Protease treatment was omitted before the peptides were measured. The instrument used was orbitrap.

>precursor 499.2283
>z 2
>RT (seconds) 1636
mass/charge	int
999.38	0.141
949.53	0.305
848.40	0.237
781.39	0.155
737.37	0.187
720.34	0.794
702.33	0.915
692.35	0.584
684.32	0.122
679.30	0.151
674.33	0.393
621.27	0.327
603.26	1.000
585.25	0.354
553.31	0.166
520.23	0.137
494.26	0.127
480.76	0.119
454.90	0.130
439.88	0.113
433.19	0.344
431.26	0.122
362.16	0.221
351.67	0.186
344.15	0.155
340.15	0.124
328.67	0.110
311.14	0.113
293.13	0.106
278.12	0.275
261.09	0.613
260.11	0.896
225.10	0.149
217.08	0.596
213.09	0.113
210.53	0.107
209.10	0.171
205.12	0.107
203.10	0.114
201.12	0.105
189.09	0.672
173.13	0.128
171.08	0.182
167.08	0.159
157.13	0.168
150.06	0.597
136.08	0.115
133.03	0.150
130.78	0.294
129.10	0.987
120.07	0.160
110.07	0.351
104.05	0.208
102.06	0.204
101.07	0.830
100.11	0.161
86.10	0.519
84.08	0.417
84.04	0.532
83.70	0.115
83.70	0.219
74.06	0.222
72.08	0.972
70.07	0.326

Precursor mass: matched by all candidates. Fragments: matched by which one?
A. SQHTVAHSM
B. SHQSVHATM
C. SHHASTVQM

(C)
b and y ion matches: 2 for A, 3 for B and 10 for C.

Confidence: 0.99
Interpreted peaks: 72.08 (V immonium) | 74.06 (T immonium) | 84.04 (Q-NH3 immonium) | 101.07 (Q immonium) | 104.05 (M immonium) | 110.07 (H immonium) | 150.06 (y1) | 225.10 (b2) | 260.11 (y2-H2O) | 261.09 (y2-NH3) | 278.12 (y2) | 311.14 (b6++) | 344.15 (b3-H2O) | 351.67 (b7-H2O++) | 362.16 (b3) | 433.19 (b4) | 520.23 (b5) | 603.26 (b6-H2O) | 621.27 (b6) | 692.35 (a7) | 702.33 (b7-H2O) | 720.34 (b7) | 848.40 (b8)